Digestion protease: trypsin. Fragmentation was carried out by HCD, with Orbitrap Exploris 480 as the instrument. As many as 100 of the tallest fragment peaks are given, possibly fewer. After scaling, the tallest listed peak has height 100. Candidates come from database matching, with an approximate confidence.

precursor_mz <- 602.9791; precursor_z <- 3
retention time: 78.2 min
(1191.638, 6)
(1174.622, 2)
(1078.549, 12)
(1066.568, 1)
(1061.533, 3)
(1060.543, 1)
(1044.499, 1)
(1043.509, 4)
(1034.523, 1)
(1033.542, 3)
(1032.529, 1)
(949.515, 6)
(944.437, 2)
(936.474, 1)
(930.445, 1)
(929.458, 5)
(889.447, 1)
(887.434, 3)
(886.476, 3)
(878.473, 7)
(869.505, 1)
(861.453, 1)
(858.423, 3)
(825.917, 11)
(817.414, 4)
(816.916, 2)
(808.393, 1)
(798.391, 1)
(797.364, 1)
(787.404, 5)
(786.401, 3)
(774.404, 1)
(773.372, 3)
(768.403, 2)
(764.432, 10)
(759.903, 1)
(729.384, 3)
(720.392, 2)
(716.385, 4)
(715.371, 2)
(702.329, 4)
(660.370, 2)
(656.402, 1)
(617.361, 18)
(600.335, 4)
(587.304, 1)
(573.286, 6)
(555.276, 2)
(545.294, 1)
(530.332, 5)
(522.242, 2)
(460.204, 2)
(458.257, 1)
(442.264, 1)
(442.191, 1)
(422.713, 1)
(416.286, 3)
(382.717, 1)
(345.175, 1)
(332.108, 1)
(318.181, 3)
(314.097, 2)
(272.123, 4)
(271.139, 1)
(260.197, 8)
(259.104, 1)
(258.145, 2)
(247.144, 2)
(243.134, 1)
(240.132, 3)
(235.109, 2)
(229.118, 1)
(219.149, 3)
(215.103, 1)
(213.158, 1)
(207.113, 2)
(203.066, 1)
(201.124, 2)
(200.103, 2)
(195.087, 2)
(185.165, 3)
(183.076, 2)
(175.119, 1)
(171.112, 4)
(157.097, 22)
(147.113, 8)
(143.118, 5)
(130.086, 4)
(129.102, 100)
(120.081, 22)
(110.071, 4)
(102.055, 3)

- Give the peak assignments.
  129.102 a2 | 157.097 b2 | 120.081 imm F | 617.361 y6 | 1078.549 y10 | 825.917 y15^2 | 764.432 y7 | 147.113 y1 | 260.197 y2 | 878.473 y8 | 1191.638 y11 | 949.515 y9 | 530.332 y5 | 929.458 b9 | 817.414 y15-NH3^2 | 130.086 y1-NH3 | 600.335 y6-NH3 | 272.123 b3 | 1043.509 b10 | 716.385 y13-NH3^2 | 102.055 imm E | 240.132 internal EK-H2O | 1061.533 y10-NH3 | 858.423 b8 | 185.165 internal VL-CO | 729.384 b7 | 416.286 y4 | 460.204 internal DSEK | 660.370 y12^2 | 768.403 y14^2 | 207.113 internal FS-CO | 314.097 internal DSE-H2O | 816.916 y15-H2O^2 | 1174.622 y11-NH3 | 258.145 internal EK | 235.109 internal FS | 861.453 y8-NH3 | 1060.543 y10-H2O | 332.108 internal DSE | 215.103 internal VD | 203.066 internal DS | 345.175 internal SEK | 213.158 internal VL | 382.717 y7^2 | 759.903 y14-NH3^2 | 259.104 internal SNG | 243.134 internal IE | 271.139 internal NGV | 442.264 internal KIEA

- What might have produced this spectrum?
  GVDSEKIEANFSNGVLK - very high

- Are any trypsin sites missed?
  1 left uncut: after K6.